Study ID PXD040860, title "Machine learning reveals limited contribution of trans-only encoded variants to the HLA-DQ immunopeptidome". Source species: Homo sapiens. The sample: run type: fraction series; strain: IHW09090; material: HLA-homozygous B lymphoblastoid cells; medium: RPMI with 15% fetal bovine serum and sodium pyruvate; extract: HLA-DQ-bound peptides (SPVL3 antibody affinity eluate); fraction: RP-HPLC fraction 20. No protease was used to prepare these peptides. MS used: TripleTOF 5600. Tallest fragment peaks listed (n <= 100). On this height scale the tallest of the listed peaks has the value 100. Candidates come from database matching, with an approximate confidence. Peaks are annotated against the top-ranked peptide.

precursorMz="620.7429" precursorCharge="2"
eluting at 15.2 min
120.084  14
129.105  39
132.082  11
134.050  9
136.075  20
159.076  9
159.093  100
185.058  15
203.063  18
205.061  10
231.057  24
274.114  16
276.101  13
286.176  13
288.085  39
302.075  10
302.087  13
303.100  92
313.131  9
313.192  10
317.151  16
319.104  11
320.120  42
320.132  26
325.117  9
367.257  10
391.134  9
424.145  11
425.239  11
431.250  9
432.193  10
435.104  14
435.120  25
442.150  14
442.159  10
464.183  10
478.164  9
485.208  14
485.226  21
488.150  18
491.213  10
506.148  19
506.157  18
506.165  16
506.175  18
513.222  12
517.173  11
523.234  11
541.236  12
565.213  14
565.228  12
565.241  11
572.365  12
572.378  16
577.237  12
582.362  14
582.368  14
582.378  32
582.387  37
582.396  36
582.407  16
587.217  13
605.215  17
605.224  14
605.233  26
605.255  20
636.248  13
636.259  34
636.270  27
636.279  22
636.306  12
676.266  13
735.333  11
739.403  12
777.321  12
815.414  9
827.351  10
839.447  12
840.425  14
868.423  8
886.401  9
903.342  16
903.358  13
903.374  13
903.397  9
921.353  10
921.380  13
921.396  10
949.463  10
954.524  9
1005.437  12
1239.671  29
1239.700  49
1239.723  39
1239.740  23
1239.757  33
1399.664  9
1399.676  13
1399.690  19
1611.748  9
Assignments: 320.120 = y2; 464.183 = y4; 565.228 = y5; 636.259 = y6; 735.333 = y7; 231.057 = b2; 288.085 = b3; 435.120 = b4; 506.157 = b5; 605.224 = b6; 676.266 = b7; 777.321 = b8; 921.353 = b10; 442.159 = b5-CH4SO; 488.150 = b5-H2O; 587.217 = b6-H2O; 903.358 = b10-H2O; 203.063 = a2; 478.164 = a5; 276.101 = internal-GM[+15.9949]A; 159.093 = imm W
Match: DDGM[+15.9949]AVATGSWD, probability 0.99
Elemental formula: C50H73N13O22S
Monoisotopic mass: 1239.4714 Da
Precursor mass error: -0.1 ppm
Intensity explained: 26%
Bond coverage: 8 of 11
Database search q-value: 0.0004